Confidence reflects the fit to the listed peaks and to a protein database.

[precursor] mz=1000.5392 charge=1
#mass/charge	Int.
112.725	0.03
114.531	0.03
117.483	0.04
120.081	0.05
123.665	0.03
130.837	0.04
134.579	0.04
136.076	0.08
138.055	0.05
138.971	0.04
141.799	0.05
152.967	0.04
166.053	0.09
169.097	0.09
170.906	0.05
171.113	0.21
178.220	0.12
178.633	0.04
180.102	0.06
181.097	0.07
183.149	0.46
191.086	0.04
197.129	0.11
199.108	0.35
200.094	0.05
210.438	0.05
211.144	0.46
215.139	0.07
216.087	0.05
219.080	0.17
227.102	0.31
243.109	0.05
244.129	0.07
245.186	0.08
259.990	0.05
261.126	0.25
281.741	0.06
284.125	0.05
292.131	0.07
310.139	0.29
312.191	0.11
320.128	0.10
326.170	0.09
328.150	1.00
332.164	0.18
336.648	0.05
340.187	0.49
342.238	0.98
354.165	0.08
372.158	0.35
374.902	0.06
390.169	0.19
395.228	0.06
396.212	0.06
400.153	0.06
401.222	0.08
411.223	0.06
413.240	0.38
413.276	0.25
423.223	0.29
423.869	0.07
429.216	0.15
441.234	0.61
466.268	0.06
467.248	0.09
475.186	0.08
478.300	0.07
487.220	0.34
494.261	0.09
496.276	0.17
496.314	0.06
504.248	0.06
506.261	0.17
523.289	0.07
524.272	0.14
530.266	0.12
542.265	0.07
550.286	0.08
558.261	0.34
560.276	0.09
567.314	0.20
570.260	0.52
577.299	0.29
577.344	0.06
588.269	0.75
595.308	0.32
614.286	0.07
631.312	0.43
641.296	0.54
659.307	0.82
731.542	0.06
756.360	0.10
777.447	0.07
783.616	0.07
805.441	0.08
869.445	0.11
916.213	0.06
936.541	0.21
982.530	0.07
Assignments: 245.19 y2, 342.24 y3, 413.28 y4, 199.11 b2, 328.15 b3, 441.23 b4, 588.27 b5, 659.31 b6, 756.36 b7, 869.45 b8, 496.31 y5-CH4SO, 423.22 b4-H2O, 524.27 b5-CH4SO, 570.26 b5-H2O, 595.31 b6-CH4SO, 641.30 b6-H2O, 805.44 b8-CH4SO, 171.11 a2, 413.24 a4, 560.28 a5, 631.31 a6, 936.54 precursor-CH4SO, 982.53 precursor-H2O, 332.16 internal IM(ox)A, 340.19 internal PEI, 372.16 internal EIM(ox)-H2O, 390.17 internal EIM(ox), 429.22 internal IM(ox)AP, 487.22 internal PEIM(ox), 558.26 internal PEIM(ox)A
Likeliest peptide: TPEIM(ox)APIL
P(correct): 99%
Alternative assignments: none
Elemental formula: C45H77N9O14S
Explained intensity: 61%
Cleavages seen: 7 of 8
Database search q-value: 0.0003
Protein: Proteasomal ubiquitin receptor ADRM1 (ADRM1, Q16186)
Protein's organism: Homo sapiens
Measured neutral mass: 999.532 Da

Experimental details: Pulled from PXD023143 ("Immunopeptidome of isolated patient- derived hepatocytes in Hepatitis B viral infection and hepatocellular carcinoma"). The material is from Homo sapiens. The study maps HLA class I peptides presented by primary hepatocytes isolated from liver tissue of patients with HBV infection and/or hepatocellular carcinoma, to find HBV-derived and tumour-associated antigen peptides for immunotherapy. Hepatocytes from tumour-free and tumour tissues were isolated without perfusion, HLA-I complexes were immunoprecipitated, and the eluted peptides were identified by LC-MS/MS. Sample conditions: extract: HLA-I bound peptides (immunoprecipitation). No protease was used to prepare these peptides. Precursors were fragmented using HCD; instrument: Orbitrap Fusion Lumos.